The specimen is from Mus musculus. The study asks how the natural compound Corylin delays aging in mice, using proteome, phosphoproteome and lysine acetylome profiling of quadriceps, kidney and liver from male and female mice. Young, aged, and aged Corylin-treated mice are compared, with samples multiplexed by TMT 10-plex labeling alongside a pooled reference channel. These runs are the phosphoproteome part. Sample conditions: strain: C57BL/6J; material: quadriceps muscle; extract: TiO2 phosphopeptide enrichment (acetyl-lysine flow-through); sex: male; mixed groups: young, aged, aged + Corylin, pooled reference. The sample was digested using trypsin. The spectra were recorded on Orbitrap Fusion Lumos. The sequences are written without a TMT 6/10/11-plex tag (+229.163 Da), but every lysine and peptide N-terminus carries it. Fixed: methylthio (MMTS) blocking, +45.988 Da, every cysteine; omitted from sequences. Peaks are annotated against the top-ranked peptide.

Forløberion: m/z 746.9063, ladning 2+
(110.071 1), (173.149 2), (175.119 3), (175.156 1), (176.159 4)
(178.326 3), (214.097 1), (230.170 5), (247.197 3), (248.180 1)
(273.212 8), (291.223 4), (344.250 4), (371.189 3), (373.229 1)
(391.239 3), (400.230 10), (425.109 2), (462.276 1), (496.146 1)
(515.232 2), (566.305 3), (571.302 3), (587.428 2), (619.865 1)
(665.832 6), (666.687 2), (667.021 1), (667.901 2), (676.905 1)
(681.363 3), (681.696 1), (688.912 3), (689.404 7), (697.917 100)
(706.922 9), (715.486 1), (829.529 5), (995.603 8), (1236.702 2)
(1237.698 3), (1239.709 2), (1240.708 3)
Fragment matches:
m/z 175.119: y1 +R
m/z 400.230: y4 +PGA
m/z 587.428: b1 +K
m/z 715.486: b2 +Q
m/z 829.529: b3 +N
m/z 566.305: y6-H3PO4
m/z 995.603: b5-H3PO4
m/z 697.917: p-H3PO4++
m/z 230.170: tag ion
ID: KQNPS(ph)PGAR (confidence 0.99)
Calculated mass: 1491.7965 Da
Error: +1.1 ppm
Cleavages seen: 5 of 8
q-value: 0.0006
From protein: Junctophilin-1 (Jph1, Q9ET80)
Protein's organism: Mus musculus
Order not shown by the fragments: P4-S5, P6-A8